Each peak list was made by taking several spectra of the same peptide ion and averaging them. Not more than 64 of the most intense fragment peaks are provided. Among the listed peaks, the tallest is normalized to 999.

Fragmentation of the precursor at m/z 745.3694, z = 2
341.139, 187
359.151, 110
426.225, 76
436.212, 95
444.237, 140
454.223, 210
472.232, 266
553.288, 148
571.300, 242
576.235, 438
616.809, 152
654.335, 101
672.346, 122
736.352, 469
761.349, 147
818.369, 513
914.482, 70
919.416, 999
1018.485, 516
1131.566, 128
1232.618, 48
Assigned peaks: 341.14 b4-H2O; 359.15 b4; 444.24 a5; 454.22 b5-H2O; 472.23 b5; 553.29 b6-H2O; 571.30 b6; 576.24 y5; 616.81 y12^2; 654.34 b7-H2O; 672.35 b7; 736.35 precursor-H2O^2; 761.35 y7; 818.37 y8; 914.48 b10; 919.42 y9; 1018.49 y10; 1131.57 y11; 1232.62 y12
Assignment: EGATLVTGGKPC[+57.0215]GDK, probability 99%
Modified residues: carbamidomethylation on C12 | Elemental formula: C61H104N18O23S | Theoretical neutral mass: 1488.7242 Da | Explained intensity: 97% | Cleavages seen: 7 of 14

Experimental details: The origin of the sample is Zea mays. Ion dissociation was performed by CID.